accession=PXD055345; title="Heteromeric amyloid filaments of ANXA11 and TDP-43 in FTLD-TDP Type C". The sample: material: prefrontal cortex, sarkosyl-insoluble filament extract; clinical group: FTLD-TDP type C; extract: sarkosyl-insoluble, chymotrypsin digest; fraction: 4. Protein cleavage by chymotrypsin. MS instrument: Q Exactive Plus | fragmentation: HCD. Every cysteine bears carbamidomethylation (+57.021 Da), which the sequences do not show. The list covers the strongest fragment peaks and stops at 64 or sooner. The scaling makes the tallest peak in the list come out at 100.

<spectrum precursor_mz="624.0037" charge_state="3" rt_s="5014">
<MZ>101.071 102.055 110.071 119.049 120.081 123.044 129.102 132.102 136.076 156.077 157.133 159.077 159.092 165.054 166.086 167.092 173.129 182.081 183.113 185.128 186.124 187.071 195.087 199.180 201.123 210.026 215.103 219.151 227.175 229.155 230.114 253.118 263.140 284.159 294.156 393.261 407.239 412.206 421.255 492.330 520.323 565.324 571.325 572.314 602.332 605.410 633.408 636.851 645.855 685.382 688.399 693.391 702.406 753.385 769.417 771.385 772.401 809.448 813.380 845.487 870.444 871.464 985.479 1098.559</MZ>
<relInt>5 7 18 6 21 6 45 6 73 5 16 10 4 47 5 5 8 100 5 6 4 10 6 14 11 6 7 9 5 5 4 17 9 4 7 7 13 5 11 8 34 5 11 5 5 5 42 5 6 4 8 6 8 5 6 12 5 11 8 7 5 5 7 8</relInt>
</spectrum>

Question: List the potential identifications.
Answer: IIGHVLPDKETSLVDAY (almost certain)

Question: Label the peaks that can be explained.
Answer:
182.08  y1
136.08  imm. Y
633.41  b6
520.32  b5
110.07  imm. H
253.12  y2
199.18  a2
407.24  internal IGHV
421.26  b4
201.12  internal SL
809.45  b15++
159.08  internal DA-CO
187.07  internal DA
173.13  internal SL-CO
492.33  a5
215.10  internal VD
294.16  internal GHV
102.06  imm. E
845.49  b8
393.26  a4
195.09  internal GH
693.39  b13-H2O++
645.86  b12++
605.41  a6
870.44  y16-NH3++
227.18  b2
167.09  internal GH-CO
636.85  b12-H2O++
183.11  internal SL-H2O

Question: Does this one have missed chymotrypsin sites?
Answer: Missed sites: 1, after L13.

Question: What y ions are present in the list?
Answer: y1 and y2.

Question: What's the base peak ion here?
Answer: The ion at m/z 182.081 is y1, corresponding to the last residue (Y), charge 1+.